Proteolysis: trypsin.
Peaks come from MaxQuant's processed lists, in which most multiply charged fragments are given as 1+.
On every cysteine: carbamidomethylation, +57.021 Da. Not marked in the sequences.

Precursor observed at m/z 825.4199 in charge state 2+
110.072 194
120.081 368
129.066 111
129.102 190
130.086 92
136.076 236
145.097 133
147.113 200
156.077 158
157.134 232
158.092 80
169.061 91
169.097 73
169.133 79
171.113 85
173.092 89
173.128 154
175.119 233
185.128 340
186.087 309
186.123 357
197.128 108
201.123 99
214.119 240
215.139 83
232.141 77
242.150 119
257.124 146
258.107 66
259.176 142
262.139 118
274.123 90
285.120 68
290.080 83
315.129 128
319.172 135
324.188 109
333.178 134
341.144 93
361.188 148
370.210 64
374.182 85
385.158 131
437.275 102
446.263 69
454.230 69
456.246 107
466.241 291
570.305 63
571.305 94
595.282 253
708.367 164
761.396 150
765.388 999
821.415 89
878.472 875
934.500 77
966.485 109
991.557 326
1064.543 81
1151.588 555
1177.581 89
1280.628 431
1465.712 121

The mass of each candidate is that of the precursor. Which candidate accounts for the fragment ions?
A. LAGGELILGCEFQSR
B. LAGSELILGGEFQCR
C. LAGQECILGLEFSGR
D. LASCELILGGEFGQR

Answer: C
Ion types: b and y; matched: 4 for A, 5 for B, 15 for C and 3 for D.

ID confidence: almost certain
Fragment ions: y7 at 765.39; y8 at 878.47; y10 at 1151.59; y11 at 1280.63; immonium F at 120.08; b2 at 185.13; y9 at 991.56; int. GQ at 186.09; y4 at 466.24; y5 at 595.28; y1 at 175.12; a2 at 157.13; y6 at 708.37; int. AGQ at 257.12; y3 at 319.17; int. GQE at 315.13; y13 at 1465.71; b3 at 242.15; int. AG at 129.07; int. CI at 274.12; int. LG at 171.11; int. EC at 290.08; y1-NH3 at 158.09; y2 at 232.14; int. QE at 258.11; b4 at 370.21